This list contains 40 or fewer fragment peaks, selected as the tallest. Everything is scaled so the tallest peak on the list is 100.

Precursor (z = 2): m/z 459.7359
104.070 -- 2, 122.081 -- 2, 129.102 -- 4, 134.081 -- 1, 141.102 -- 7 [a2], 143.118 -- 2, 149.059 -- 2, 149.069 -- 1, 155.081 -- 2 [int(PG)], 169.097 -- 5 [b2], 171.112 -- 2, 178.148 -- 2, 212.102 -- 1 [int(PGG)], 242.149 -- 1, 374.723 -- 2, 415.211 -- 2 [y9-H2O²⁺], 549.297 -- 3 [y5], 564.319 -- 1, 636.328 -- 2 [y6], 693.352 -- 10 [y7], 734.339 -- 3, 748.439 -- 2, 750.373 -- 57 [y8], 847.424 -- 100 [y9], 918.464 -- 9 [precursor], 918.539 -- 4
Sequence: APGGSSRSSL [99%]
Elemental formula: C36H63N13O15
Error: +0.6 ppm
Protein: Immunoglobulin lambda-like polypeptide 1 (IGLL1, P15814)
Organism: Homo sapiens
Order taken from the database: S6-L10

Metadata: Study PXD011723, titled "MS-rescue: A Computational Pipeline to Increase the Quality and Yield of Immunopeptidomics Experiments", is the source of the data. The sample comes from Homo sapiens. The sample: strain: Jurkat; material: cells; health: T-cell acute lymphoblastic leukemia; treatment: lysis with Triton X-100; dose: 0.113% (w/v); detergent concentration: high relative to critical micelle concentration; extract: HLA class I immunoprecipitation (W6/32); fraction: pooled even fractions. Take into account that no protease digestion was applied to these peptides. Acquisition was done on Orbitrap Fusion Lumos.